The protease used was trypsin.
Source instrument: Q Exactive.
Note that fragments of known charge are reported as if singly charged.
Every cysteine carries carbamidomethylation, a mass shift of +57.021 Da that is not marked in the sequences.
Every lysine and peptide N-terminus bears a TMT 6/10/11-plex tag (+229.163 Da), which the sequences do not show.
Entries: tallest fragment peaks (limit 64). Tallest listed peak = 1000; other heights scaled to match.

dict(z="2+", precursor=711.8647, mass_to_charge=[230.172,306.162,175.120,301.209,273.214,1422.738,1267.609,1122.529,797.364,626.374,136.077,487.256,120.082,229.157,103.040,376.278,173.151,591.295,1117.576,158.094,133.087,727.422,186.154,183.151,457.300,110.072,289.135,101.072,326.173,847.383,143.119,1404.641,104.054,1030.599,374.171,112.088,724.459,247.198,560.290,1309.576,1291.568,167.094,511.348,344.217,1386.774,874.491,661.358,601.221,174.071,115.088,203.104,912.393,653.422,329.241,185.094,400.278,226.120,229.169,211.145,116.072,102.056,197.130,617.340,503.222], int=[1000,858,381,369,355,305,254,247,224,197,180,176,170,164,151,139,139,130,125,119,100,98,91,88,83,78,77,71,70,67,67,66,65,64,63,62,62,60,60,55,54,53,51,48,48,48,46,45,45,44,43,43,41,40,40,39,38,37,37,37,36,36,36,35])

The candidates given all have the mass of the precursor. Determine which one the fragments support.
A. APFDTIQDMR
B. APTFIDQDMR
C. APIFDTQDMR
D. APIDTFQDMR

Answer D: APIDTFQDMR. The b and y ions that match come to 6 for A, 6 for B, 8 for C and 11 for D.

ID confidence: confident, 99%
Peak assignments: 101.07 (Imm-Q); 104.05 (Imm-M); 112.09 (Imm-R-NH3); 120.08 (Imm-F); 158.09 (y1-NH3); 175.12 (y1); 183.15 (internal-PI-CO); 211.15 (internal-PI); 230.17 (cleaved tag); 273.21 (a1); 289.14 (y2-NH3); 301.21 (b1); 306.16 (y2); 326.17 (internal-PID); 511.35 (b3); 626.37 (b4); 727.42 (b5); 797.36 (y6); 874.49 (b6); 912.39 (y7); 1117.58 (b8); 1122.53 (y9); 1422.74 (precursor)